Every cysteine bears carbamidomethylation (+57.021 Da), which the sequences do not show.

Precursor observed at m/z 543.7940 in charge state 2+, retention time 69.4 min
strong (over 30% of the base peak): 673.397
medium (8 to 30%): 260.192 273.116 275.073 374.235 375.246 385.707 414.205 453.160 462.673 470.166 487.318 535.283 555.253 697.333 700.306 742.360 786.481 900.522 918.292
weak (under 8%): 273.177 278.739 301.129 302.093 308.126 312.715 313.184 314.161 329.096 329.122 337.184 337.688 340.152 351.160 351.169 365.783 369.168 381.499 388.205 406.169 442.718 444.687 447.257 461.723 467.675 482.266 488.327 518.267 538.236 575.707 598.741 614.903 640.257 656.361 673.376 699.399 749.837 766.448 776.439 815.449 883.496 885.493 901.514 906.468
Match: GENIWLGGIK
Conf.: 0.99
Monoisotopic mass: 1085.5869 Da | Bonds covered: 6 of 9 | Observed mass: 1085.573 Da | Order not fixed by the main ion series: G1-E2, I9-K10
Annotated peaks: 260.19 y2, 273.12 a3, 374.24 y4, 487.32 y5, 535.28 precursor-NH3(2+), 656.36 y6-NH3, 673.40 y6, 786.48 y7, 883.50 y8-NH3, 900.52 y8

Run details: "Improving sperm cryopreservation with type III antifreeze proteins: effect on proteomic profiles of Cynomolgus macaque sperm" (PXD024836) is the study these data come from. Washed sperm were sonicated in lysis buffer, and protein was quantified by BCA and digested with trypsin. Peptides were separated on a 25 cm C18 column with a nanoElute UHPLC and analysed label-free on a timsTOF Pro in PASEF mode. Sample details: organism: Macaca fascicularis; material: sperm. The sample was digested using trypsin. Spectra were acquired on timsTOF Pro.